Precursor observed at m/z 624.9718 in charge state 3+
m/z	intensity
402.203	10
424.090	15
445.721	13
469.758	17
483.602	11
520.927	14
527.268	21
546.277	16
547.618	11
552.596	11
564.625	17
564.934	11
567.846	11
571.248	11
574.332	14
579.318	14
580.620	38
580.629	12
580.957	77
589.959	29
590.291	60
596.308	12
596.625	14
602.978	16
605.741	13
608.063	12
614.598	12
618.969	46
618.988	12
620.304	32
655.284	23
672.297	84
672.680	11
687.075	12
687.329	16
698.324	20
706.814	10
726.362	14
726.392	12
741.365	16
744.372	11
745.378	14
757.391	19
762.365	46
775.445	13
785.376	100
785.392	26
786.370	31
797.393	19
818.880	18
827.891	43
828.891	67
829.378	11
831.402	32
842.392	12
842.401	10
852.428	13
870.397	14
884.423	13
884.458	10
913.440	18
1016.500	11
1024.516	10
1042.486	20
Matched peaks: 571.248 = b5, 590.291 = y5-NH3, 618.969 = precursor-H2O^3, 672.297 = b6, 698.324 = b12^2, 726.362 = y6-H2O, 744.372 = y6, 762.365 = b13^2, 785.376 = b7, 818.880 = b14-H2O^2, 827.891 = b14^2, 831.402 = y7, 884.423 = b15^2, 1042.486 = b9
Likeliest peptide: (+42.01)-ADRDATLWASHEKMLS
Conf.: 0.99
Chemical formula: C80H125N23O27S
Theoretical neutral mass: 1871.8836 Da
Backbone bonds with an ion: 9 of 15
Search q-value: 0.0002
Protein: Serine hydroxymethyltransferase, cytosolic (Shmt1, P50431)
Organism: Mus musculus

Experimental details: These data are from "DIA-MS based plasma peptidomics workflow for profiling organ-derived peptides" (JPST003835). The sample under study is from Mus musculus. Endogenous peptide extraction from mouse plasma (6 µL equivalent) and organs (400 µg equivalent); timsTOF HT LC-MS with DDA and DIA acquisition; some liver DDA runs compare precursor charge ranges 1-5 and 2-5. Experimental condition: material: liver; extract: endogenous peptide extract. These are peptides measured without any protease digest. The measurements were made on timsTOF HT.